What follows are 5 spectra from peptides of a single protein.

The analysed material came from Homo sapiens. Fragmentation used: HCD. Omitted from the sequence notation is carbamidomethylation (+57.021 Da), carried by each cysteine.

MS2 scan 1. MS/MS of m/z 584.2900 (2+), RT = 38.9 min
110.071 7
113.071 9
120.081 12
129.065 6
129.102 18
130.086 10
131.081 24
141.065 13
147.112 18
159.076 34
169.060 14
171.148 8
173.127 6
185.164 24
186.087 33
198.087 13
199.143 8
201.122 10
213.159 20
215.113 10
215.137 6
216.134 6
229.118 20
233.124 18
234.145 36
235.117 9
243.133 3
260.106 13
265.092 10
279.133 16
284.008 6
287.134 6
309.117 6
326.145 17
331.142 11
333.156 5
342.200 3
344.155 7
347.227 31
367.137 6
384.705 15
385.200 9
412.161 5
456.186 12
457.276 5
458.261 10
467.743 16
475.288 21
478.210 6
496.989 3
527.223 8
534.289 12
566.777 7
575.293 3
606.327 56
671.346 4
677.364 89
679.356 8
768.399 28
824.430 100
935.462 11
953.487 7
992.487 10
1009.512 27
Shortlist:
#1 GTGQFAMQLSK, probability 90%
Fragment annotation: 120.08 [F immonium], 129.10 [y1-H2O+], 130.09 [y1-NH3+], 131.08 [a2+], 141.07 [b2-H2O+], 147.11 [y1+], 159.08 [b2+], 173.13 [int(LS-CO)], 186.09 [int(GQ)], 198.09 [b3-H2O+], 201.12 [int(LS)], 216.13 [y2-H2O+], 234.15 [y2+], 260.11 [int(MQ)], 287.13 [int(TGQ)], 326.15 [b4-H2O+], 331.14 [int(AMQ)], 333.16 [int(GQF)], 344.16 [b4+], 347.23 [y3+], 457.28 [y4-H2O+], 458.26 [y4-NH3+], 467.74 [y8-H2O++], 475.29 [y4+], 478.21 [int(QFAM)], 575.29 [parent-H2O++], 606.33 [y5+], 677.36 [y6+], 824.43 [y7+], 935.46 [y8-NH3+], 992.49 [y9-NH3+], 1009.51 [y9+]

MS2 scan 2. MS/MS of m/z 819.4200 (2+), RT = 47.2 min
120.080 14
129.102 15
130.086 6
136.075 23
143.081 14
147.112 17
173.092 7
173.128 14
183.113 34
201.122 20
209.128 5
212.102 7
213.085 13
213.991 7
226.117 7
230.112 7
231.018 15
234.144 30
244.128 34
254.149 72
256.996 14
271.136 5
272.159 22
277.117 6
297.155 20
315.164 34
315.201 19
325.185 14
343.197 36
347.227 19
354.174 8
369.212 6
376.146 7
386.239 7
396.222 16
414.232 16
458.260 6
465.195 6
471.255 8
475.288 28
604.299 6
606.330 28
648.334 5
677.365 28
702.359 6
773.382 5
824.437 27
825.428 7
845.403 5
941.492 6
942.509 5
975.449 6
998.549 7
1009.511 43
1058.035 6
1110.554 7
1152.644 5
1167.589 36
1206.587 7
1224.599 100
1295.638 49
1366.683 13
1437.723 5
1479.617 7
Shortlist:
#1 VTAAAGGTGQFAMQLSK, probability 99%
Fragment annotation: 120.08 [F immonium], 129.10 [y1-H2O+], 130.09 [y1-NH3+], 143.08 [int(AA)], 147.11 [y1+], 173.09 [int(TA)], 173.13 [a2+], 183.11 [b2-H2O+], 201.12 [b2+], 226.12 [int(TAA-H2O)], 234.14 [y2+], 244.13 [int(TAA)], 254.15 [b3-H2O+], 272.16 [b3+], 315.16 [int(TAAA)], 315.20 [a4+], 325.19 [b4-H2O+], 343.20 [b4+], 347.23 [y3+], 386.24 [a5+], 396.22 [b5-H2O+], 414.23 [b5+], 458.26 [y4-NH3+], 471.26 [b6+], 475.29 [y4+], 604.30 [y12-NH3++], 606.33 [y5+], 648.33 [y13++], 677.37 [y6+], 824.44 [y7+], 1009.51 [y9+], 1110.55 [y10+], 1167.59 [y11+], 1206.59 [y12-H2O+], 1224.60 [y12+], 1295.64 [y13+], 1366.68 [y14+], 1437.72 [y15+]

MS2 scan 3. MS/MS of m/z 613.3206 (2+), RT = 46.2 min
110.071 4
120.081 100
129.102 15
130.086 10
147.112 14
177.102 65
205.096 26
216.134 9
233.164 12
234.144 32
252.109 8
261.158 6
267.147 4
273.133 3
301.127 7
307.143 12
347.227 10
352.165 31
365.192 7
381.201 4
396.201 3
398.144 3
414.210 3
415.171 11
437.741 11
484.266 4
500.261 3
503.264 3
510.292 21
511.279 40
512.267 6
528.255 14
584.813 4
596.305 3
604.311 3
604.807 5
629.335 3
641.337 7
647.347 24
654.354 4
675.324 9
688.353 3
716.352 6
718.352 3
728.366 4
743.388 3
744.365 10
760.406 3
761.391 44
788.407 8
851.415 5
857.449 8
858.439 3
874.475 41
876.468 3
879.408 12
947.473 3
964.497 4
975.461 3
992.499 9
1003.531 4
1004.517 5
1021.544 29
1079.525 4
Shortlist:
#1 GFFLNHYLSK, probability 99%
Fragment annotation: 110.07 [H immonium], 120.08 [F immonium], 129.10 [y1-H2O+], 130.09 [y1-NH3+], 147.11 [y1+], 177.10 [a2+], 205.10 [b2+], 216.13 [y2-H2O+], 233.16 [int(FL-CO)], 234.14 [y2+], 252.11 [int(NH)], 261.16 [int(FL)], 273.13 [int(HY-CO)], 301.13 [int(HY)], 347.23 [y3+], 352.17 [b3+], 365.19 [int(LNH)], 381.20 [y6++], 414.21 [int(HYL)], 415.17 [int(NHY)], 437.74 [y7++], 510.29 [y4+], 511.28 [y8++], 528.26 [int(LNHY)], 584.81 [y9++], 604.31 [parent-H2O++], 604.81 [parent-NH3++], 629.34 [y5-H2O+], 647.35 [y5+], 688.35 [a6+], 716.35 [b6+], 743.39 [y6-H2O+], 744.37 [y6-NH3+], 761.39 [y6+], 851.42 [a7+], 857.45 [y7-NH3+], 874.48 [y7+], 879.41 [b7+], 964.50 [a8+], 975.46 [b8-NH3+], 992.50 [b8+], 1003.53 [y8-H2O+], 1004.52 [y8-NH3+], 1021.54 [y8+], 1079.53 [b9+]

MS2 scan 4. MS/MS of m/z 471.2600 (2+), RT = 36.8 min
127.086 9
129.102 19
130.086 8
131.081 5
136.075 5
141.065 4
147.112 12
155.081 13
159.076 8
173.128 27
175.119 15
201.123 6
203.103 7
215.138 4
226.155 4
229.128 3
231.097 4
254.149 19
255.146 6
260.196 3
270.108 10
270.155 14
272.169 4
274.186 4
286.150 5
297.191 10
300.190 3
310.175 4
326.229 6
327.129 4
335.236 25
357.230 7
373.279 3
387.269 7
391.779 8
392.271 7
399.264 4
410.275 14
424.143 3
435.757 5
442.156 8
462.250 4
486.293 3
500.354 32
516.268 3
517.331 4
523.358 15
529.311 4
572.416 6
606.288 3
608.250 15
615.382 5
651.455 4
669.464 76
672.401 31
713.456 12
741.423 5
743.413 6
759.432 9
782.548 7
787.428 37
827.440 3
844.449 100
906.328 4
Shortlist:
#1 PGDGDLLVR, probability 90%
Fragment annotation: 127.09 [a2+], 155.08 [b2+], 175.12 [y1+], 270.11 [b3+], 274.19 [y2+], 327.13 [b4+], 387.27 [y3+], 424.14 [b5-H2O+], 442.16 [b5+], 462.25 [parent-H2O++], 500.35 [y4+], 615.38 [y5+], 672.40 [y6+], 787.43 [y7+], 844.45 [y8+]

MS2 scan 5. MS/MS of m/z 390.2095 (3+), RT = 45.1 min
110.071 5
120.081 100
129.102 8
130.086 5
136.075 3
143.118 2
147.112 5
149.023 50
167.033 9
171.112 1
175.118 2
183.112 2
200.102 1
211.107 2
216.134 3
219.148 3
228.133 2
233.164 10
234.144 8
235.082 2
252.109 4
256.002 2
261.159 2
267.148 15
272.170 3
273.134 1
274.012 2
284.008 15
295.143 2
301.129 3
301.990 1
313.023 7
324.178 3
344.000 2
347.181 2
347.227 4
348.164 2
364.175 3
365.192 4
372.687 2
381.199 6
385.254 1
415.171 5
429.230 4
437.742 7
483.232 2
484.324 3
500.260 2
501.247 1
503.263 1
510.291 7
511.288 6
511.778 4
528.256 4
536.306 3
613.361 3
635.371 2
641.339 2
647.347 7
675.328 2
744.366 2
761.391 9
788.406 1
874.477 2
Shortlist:
#1 FFLNHYLSK, probability 99%
Fragment annotation: 110.07 [H immonium], 120.08 [F immonium], 129.10 [y1-H2O+], 130.09 [y1-NH3+], 136.08 [Y immonium], 147.11 [y1+], 216.13 [y2-H2O+], 228.13 [int(LN)], 233.16 [int(FL-CO)], 234.14 [y2+], 252.11 [int(NH)], 261.16 [int(FL)], 267.15 [a2+], 273.13 [int(HY-CO)], 295.14 [b2+], 301.13 [int(HY)], 324.18 [y5++], 347.23 [y3+], 365.19 [int(LNH)], 372.69 [y6-NH3++], 381.20 [y6++], 415.17 [int(NHY)], 429.23 [y7-NH3++], 437.74 [y7++], 501.25 [int(HYLS)], 510.29 [y4+], 528.26 [int(LNHY)], 647.35 [y5+], 744.37 [y6-NH3+], 761.39 [y6+], 874.48 [y7+]

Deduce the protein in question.
Prostaglandin reductase 3 (PTGR3, Q8N4Q0).

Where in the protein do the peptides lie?
PGDGDLLVR (60-68), VTAAAGGTGQFAMQLSK (178-194), GTGQFAMQLSK (184-194), GFFLNHYLSK (302-311), FFLNHYLSK (303-311).

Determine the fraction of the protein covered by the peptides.
Residues covered: 36; residues in the protein: 377; coverage: 10%.